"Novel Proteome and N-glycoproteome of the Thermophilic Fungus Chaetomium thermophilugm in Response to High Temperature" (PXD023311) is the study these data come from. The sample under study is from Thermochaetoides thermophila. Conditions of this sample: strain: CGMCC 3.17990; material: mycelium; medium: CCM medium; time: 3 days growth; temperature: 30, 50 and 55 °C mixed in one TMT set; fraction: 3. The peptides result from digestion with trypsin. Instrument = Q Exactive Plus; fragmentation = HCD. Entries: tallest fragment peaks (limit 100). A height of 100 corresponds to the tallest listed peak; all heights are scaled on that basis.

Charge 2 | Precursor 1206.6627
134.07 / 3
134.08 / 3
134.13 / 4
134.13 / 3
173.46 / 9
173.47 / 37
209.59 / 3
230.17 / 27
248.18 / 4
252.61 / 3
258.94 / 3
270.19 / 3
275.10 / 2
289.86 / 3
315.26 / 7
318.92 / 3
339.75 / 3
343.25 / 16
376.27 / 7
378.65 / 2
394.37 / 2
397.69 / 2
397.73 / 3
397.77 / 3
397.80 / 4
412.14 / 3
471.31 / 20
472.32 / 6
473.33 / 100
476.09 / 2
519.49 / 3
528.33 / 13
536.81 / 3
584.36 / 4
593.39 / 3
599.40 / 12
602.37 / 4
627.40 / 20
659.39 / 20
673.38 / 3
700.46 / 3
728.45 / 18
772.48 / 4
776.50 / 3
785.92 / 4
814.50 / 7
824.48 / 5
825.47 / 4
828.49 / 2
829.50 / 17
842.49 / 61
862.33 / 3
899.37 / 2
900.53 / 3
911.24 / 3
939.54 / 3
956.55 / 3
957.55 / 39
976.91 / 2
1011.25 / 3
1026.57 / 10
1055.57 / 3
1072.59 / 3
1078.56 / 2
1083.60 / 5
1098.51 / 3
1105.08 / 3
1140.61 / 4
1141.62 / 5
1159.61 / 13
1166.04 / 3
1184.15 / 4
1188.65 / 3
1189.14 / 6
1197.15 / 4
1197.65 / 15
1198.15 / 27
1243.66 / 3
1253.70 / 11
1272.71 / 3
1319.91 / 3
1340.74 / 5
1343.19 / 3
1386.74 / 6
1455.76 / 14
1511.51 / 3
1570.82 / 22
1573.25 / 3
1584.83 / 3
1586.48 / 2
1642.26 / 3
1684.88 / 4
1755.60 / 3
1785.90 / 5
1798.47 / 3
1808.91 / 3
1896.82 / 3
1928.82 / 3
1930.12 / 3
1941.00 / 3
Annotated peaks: 376.27 y1 +K[TMT6plex], 473.33 y2 +P, 602.37 y3 +E, 659.39 y4 +G, 772.48 y5 +L, 829.50 y6 +G, 900.53 y7 +A, 957.55 y8 +G, 1072.59 y9 +D, 1159.61 y10 +S, 1272.71 y11 +L, 1386.74 y13 +GG, 1570.82 y15 +PS, 785.92 y15(2+), 1684.88 y16 +N, 1785.90 y17 +T, 343.25 b1 +[TMT6plex]-L, 471.31 b2 +Q, 528.33 b3 +G, 627.40 b4 +V, 728.45 b5 +T, 842.49 b6 +N, 939.54 b7 +P, 1026.57 b8 +S, 1083.60 b9 +G, 1140.61 b10 +G, 1253.70 b11 +L, 1340.74 b12 +S, 1455.76 b13 +D, 584.36 y3-H2O, 824.48 b6-H2O, 825.47 b6-NH3, 315.26 a1, 599.40 a4, 700.46 a5, 814.50 a6, 1197.65 prec-H2O(2+), 1198.15 prec-NH3(2+), 230.17 whole tag
Possible sequences:
1) [TMT6plex]-LQGVTNPSGGLSDGAGLGEPK[TMT6plex]	0.99
Elemental formula: C98[13C]8H176N26[15N]2O35
Calculated monoisotopic mass: 2411.3062 Da
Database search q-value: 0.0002
Protein: Glucoamylase (CTHT_0002240, G0RZA2)
Protein positions: 155-175
Taxon: Chaetomium thermophilum
Precursor neutral mass: 2411.311 Da